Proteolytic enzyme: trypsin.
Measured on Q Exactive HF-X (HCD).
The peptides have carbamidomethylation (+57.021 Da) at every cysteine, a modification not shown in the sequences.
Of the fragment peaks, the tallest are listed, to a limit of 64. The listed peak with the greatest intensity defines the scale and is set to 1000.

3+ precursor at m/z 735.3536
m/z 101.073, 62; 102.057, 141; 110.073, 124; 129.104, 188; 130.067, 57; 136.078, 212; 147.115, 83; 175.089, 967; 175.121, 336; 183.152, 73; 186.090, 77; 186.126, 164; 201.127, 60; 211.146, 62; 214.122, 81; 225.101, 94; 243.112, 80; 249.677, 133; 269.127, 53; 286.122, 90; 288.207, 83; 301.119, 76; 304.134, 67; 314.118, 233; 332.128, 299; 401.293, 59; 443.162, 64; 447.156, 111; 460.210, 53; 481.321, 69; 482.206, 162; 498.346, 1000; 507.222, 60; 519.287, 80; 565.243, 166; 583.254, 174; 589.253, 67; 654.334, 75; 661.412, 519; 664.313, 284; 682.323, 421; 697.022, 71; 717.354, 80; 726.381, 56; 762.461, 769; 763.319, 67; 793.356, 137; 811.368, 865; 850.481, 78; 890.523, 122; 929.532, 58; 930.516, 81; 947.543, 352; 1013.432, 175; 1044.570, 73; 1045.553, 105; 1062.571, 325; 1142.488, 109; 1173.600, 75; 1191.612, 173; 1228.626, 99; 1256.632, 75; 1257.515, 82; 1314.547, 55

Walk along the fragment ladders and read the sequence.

A precursor at m/z 735.3536 with charge 3+ means a neutral mass of 2203.039 Da.

y series, C-terminal end first, starting from the mass of water plus a proton (19.018):
y1 175.121: +156.103 = R
y2 288.207: +113.086 = L/I
y3 401.293: +113.086 = L/I
y4 498.346: +97.053 = P
y5 661.412: +163.066 = Y
y6 762.461: +101.049 = T
y7 890.523: +128.062 = Q
y8 947.543: +57.020 = G
y9 1062.571: +115.028 = D
y10 1191.612: +129.041 = E
Subtract the last y ion from the whole peptide (MH+): 1012.43 = a gap that this step does not resolve

b series (read from the N-terminus; start 1.007, a proton):
b2 225.101: +224.094 = a gap consistent with H + S
b4 482.206: +257.105 = a gap consistent with A + W, or E + Q
b5 583.254: +101.048 = T
b6 682.323: +99.069 = V
b7 811.368: +129.045 = E
b ion 1142.488: +331.120 = a gap that this step does not resolve
b ion 1257.515: +115.027 = D
b ion 1314.547: +57.032 = G

Given the precursor mass, the b ion at 811.368 and the y ion at 1191.612 break bonds that are 202.07 apart: a gap consistent with A + M, or D + S

Combined: [224.094][257.105]TVE[202.07]EDGQTYPLLR. These steps give only the mass of each gap. Leu and Ile weigh the same, so both are written L.

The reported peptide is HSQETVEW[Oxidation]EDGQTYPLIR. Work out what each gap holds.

Gap 224.094 -> HS (224.091)
Gap 257.105 -> QE (257.101)
Gap 202.07 -> W[Oxidation] (202.074)
Whole peptide: calculated 2203.018 Da, measured 2203.039.

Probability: 0.90
Peaks accounted for:
| m/z | ion |
|---|---|
| 101.073 | immonium Q |
| 102.057 | immonium E |
| 110.073 | immonium H |
| 136.078 | immonium Y |
| 175.121 | y1 |
| 183.152 | internal-PL-CO |
| 186.090 | internal-GQ |
| 201.127 | internal-TV |
| 211.146 | internal-PL |
| 225.101 | b2 |
| 249.677 | y4^2 |
| 288.207 | y2 |
| 301.119 | internal-DGQ |
| 304.134 | internal-EW[Oxidation]-CO |
| 314.118 | internal-EW[Oxidation]-H2O |
| 332.128 | internal-EW[Oxidation] |
| 401.293 | y3 |
| 447.156 | internal-W[Oxidation]ED |
| 481.321 | y4-NH3 |
| 482.206 | b4 |
| 498.346 | y4 |
| 507.222 | b8^2 |
| 565.243 | b5-H2O |
| 583.254 | b5 |
| 661.412 | y5 |
| 664.313 | b6-H2O |
| 682.323 | b6 |
| 762.461 | y6 |
| 763.319 | b13-H2O^2 |
| 793.356 | b7-H2O |
| 811.368 | b7 |
| 890.523 | y7 |
| 929.532 | y8-H2O |
| 930.516 | y8-NH3 |
| 947.543 | y8 |
| 1045.553 | y9-NH3 |
| 1062.571 | y9 |
| 1142.488 | b9 |
| 1173.600 | y10-H2O |
| 1191.612 | y10 |
| 1257.515 | b10 |
| 1314.547 | b11 |